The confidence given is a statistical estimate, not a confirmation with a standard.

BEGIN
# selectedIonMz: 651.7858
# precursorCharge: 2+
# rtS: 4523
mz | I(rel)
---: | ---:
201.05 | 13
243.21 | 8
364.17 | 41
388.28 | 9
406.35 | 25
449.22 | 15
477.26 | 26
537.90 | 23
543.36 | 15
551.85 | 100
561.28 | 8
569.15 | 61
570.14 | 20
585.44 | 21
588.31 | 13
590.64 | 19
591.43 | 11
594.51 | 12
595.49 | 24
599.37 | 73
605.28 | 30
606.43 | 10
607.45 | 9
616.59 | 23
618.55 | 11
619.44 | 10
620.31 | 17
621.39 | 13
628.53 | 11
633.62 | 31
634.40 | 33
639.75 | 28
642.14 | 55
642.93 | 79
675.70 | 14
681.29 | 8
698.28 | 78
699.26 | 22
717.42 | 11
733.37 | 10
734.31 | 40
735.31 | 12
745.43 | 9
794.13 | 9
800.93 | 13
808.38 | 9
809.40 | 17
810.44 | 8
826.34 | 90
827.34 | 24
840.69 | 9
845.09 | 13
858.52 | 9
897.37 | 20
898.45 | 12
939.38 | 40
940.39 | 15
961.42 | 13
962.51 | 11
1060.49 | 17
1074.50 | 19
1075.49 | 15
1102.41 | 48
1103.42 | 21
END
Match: AEYLQEYYHS
ID confidence: very strong, 99%
Theoretical neutral mass: 1301.5564 Da
Mass error: +0.5 ppm
Matched intensity: 61%
Cleavages seen: 8 of 9
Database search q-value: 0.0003
Taxon: Magallana gigas
Order taken from the database: A1-E2
Labelled peaks:
201.05: b2
243.21: y2
364.17: b3
449.22: a4
477.26: b4
551.85: y8++
569.15: y4
570.14: y4 isotope
588.31: b5-NH3
599.37: b9++
605.28: b5
606.43: b5 isotope
642.93: precursor-H2O++
698.28: y5
699.26: y5 isotope
734.31: b6
735.31: b6 isotope
826.34: y6
827.34: y6 isotope
897.37: b7
898.45: b7 isotope
939.38: y7
940.39: y7 isotope
1060.49: b8
1102.41: y8
1103.42: y8 isotope

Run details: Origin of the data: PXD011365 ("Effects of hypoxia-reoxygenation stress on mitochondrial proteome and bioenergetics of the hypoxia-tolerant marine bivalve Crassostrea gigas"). The sample is from Magallana gigas. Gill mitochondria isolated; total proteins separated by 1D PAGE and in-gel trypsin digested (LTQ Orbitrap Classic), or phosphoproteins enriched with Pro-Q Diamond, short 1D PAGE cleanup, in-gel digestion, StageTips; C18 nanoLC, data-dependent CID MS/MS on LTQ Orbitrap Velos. Sample details: material: gill mitochondria; extract: phosphoprotein-enriched mitochondrial proteins. Enzymatic digestion was performed using trypsin. The data were collected using CID fragmentation. Fragment tolerance: 0.5 m/z.